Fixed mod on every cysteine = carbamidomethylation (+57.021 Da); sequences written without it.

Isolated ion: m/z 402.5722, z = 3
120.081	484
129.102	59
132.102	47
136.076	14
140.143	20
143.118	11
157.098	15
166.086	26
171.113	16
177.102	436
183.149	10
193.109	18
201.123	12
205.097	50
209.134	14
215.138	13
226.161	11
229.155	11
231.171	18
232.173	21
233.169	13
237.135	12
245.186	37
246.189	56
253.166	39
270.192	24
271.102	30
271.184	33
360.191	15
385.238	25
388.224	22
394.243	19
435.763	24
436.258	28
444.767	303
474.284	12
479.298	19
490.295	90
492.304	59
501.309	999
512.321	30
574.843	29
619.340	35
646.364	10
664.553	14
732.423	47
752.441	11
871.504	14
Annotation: immonium F 120.08 | y1 132.10 | a2 177.10 | b2 205.10 | y2-H2O 215.14 | IR internal 270.19 | y7-H2O^2 435.76 | y7-NH3^2 436.26 | y7^2 444.77 | b4 474.28 | y4 490.30 | y8-H2O^2 492.30 | y8^2 501.31 | IRLE internal 512.32 | y9^2 574.84 | y5 619.34 | y6 732.42 | y7-NH3 871.50
First choice: GFIRLETRTL 99%
Theoretical neutral mass: 1204.6928 Da
Cleavages seen: 7 of 9
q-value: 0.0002
Protein match: Non-POU domain-containing octamer-binding protein (NONO, Q15233)
Residues: 112-121
Species: Homo sapiens
Order not shown by the fragments: T7-T9

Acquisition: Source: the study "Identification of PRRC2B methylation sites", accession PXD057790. The sample was prepared from Homo sapiens. Conditions of this sample: strain: HEK 293T; extract: chymotrypsin digest. Enzymatic digestion was performed using chymotrypsin. For these measurements the instrument was Q Exactive and fragmentation was done by HCD.